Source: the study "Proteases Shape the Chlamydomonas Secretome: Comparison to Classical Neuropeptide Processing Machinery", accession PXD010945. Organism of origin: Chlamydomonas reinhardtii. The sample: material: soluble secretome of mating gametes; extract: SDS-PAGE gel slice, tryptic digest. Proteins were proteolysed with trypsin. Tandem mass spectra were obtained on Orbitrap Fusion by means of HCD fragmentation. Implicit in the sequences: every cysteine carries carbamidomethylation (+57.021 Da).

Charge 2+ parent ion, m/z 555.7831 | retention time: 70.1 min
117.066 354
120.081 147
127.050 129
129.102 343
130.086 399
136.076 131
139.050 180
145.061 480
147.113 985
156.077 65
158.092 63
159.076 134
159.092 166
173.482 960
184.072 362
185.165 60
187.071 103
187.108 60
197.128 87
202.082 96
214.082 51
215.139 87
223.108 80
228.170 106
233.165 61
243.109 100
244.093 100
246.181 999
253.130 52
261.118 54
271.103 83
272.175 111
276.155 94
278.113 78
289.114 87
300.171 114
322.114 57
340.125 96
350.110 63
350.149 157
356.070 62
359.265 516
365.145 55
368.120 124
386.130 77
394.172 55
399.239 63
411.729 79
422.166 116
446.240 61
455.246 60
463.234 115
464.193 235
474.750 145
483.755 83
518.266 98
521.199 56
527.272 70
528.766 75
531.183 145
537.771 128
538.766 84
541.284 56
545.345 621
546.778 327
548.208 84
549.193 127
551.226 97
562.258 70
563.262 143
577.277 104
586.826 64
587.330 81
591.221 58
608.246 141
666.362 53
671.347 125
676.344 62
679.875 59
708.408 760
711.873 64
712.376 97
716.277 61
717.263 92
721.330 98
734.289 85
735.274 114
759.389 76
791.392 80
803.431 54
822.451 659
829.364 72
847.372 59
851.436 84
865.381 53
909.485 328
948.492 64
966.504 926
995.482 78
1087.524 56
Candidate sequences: {"GSGSNYWIVK": "near certain"}
Modifications: none
Precursor error: +1.0 ppm
Matched intensity: 69%
Bond coverage: 9 of 9
Species: Chlamydomonas reinhardtii
Measured neutral mass: 1109.552 Da
Peptide ends: one end was not made by the enzyme
Annotation: [(117.066, "a2"), (127.050, "b2-H2O"), (129.102, "y1-H2O"), (130.086, "y1-NH3"), (136.076, "imm(Y)"), (145.061, "b2"), (147.113, "y1"), (159.092, "imm(W)"), (184.072, "b3-H2O"), (202.082, "b3"), (228.170, "y2-H2O"), (246.181, "y2"), (261.118, "a4"), (271.103, "b4-H2O"), (272.175, "internal WI-CO"), (278.113, "internal NY"), (289.114, "b4"), (300.171, "internal WI"), (350.149, "internal YW"), (359.265, "y3"), (365.145, "internal SNY"), (386.130, "b5-NH3"), (399.239, "internal WIV"), (411.729, "y6++"), (422.166, "internal GSNY"), (446.240, "y7-H2O++"), (455.246, "y7++"), (463.234, "internal YWI"), (464.193, "internal NYW"), (474.750, "y8-H2O++"), (483.755, "y8++"), (518.266, "y9-H2O++"), (527.272, "y9++"), (545.345, "y4"), (546.778, "precursor-H2O++"), (548.208, "b6-H2O"), (549.193, "b6-NH3"), (551.226, "internal SNYW"), (577.277, "internal NYWI"), (708.408, "y5"), (734.289, "b7-H2O"), (735.274, "b7-NH3"), (822.451, "y6"), (847.372, "b8-H2O"), (865.381, "b8"), (909.485, "y7"), (948.492, "y8-H2O"), (966.504, "y8")]